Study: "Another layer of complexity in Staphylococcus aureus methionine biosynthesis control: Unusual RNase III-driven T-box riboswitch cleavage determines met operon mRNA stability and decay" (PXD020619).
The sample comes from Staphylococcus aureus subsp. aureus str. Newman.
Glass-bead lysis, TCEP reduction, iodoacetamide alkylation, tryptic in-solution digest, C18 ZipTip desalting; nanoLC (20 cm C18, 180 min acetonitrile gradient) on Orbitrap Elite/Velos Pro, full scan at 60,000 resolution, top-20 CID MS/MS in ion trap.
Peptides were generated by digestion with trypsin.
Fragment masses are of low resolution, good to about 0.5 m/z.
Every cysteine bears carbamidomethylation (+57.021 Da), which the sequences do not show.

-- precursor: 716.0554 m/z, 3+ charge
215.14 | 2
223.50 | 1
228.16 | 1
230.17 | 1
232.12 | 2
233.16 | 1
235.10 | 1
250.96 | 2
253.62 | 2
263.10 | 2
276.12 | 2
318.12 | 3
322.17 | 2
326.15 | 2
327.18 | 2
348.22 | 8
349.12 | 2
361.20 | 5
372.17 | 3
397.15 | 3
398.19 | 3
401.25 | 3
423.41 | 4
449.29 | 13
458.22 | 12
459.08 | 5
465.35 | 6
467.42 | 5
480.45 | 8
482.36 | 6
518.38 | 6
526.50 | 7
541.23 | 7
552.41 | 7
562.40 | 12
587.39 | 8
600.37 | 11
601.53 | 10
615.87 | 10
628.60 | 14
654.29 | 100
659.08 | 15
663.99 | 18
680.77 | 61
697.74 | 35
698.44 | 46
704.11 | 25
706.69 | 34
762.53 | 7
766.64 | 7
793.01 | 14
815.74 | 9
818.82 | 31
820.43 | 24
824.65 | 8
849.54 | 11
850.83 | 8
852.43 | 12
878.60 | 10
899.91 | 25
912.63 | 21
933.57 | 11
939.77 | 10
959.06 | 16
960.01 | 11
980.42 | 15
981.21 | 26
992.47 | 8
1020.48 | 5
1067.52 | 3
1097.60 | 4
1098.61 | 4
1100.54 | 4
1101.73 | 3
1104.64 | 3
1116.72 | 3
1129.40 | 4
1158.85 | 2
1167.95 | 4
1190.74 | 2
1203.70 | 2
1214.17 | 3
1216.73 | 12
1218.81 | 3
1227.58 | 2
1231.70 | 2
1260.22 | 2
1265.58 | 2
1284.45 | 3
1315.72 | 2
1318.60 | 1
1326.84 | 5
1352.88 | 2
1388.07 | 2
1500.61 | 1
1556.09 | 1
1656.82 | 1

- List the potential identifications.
  ANPNIIK[+8.0142]DPELIEEITYR[+10.0083]
Certainty: 99%

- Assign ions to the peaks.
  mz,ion
348.22,y2
449.29,y3
562.40,y4
820.43,y6
933.57,y7
467.42,y7++
762.53,y12++
818.82,y13++
981.21,y16++
397.15,b4
1100.54,b10
1326.84,b12
663.99,b12++
793.01,b14++
849.54,b15++
899.91,b16++
482.36,a5
1101.73,b10 13C

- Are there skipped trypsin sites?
  No missed cleavages.